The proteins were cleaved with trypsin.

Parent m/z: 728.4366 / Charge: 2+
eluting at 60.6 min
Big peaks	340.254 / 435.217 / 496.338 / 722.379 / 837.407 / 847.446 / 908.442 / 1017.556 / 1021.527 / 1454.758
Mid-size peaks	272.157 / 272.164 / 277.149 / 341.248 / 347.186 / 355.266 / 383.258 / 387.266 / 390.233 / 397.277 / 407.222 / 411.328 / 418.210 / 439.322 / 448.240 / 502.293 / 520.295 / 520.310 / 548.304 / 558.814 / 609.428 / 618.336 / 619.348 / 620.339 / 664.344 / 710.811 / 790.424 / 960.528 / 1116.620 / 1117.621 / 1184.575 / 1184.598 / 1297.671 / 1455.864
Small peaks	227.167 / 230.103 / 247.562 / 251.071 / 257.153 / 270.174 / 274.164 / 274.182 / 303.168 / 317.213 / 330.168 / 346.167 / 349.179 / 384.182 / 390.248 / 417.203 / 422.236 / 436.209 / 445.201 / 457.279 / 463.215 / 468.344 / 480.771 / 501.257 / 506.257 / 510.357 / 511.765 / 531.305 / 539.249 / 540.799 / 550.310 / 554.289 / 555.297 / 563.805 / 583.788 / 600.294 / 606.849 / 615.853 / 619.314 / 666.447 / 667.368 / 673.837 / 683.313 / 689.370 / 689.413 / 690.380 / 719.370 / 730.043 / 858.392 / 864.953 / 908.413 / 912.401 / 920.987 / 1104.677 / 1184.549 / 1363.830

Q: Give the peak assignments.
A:
347.186	y3 +AEK
448.240	y4 +T
618.336	y6 +AV
689.370	y7 +A
790.424	y8 +T
847.446	y9 +G
960.528	y10 +I
480.771	y10++
1017.556	y11 +G
1116.620	y12 +V
558.814	y12++
340.254	b3 +ILL
439.322	b4 +V
496.338	b5 +G
609.428	b6 +I
666.447	b7 +G
330.168	y3-NH3
550.310	y12-NH3++
606.849	y13-NH3++
411.328	a4
1455.864	prec
1117.621	y12 isotope

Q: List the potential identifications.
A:
  ILLVGIGTAAVTAEK (99%)
Further peaks fit a co-eluting peptide: SALYLADGYDLVR, charge 2, m/z 728.37; its peaks: b3 272.157, y3 387.266, b4 435.217, y4 502.293, b5 548.304, y6 722.379, y7 837.407, y8 908.442, y9 1021.527, y11 1297.671